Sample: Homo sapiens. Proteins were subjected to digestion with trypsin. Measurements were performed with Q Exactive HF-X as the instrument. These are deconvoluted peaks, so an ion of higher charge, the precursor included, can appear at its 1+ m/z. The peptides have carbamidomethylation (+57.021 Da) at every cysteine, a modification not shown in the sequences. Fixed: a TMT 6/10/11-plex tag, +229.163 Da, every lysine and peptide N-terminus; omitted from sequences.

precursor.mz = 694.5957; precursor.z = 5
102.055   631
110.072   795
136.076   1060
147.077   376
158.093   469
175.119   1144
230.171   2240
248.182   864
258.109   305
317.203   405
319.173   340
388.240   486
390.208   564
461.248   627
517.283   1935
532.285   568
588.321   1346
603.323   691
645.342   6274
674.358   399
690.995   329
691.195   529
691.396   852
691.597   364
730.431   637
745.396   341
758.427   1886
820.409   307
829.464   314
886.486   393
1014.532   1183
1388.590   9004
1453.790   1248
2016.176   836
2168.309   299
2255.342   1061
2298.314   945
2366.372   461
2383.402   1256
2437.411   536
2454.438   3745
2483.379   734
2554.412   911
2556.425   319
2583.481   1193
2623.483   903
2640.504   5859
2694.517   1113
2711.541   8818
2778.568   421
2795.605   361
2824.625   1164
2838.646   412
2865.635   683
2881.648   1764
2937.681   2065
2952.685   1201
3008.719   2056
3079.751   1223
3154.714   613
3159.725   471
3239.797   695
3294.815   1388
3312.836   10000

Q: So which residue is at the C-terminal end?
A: Arginine, written R.

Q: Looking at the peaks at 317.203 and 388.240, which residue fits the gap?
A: The step is 71.037; alanine (A) has residue mass 71.037 and matches it.

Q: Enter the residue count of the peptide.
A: Peptide length = 30 residues.

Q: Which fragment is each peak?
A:
y1: 175.119
y3: 319.173
y4: 390.208
y5: 461.248
y6: 532.285
y7: 603.323
y8: 674.358
y9: 745.396
y12: 1014.532
y16: 1453.790
y18: 2168.309
y19: 2255.342
y20: 2383.402
y21: 2454.438
y22: 2583.481
y23: 2640.504
y24: 2711.541
y25: 2824.625
y26: 2881.648
y27: 2952.685
b1: 317.203
b2: 388.240
b3: 517.283
b4: 588.321
b5: 645.342
b6: 758.427
b7: 829.464
b8: 886.486
b14: 2016.176
b22: 2795.605
b24: 2937.681
b25: 3008.719
b26: 3079.751
y1-NH3: 158.093
y20-NH3: 2366.372
y24-NH3: 2694.517
b18-H2O: 2437.411
b22-NH3: 2778.568
a6: 730.431
precursor-H2O^5+: 690.995
precursor-NH3^5+: 691.195
int EAG: 258.109
Imm-E: 102.055
whole tag: 230.171
precursor-NH3^5+ iso1: 691.396
precursor-NH3^5+ iso2: 691.597

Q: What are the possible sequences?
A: SAEAGIAGEAQSKKPVSRPATAAAAAAGSR, probability 99%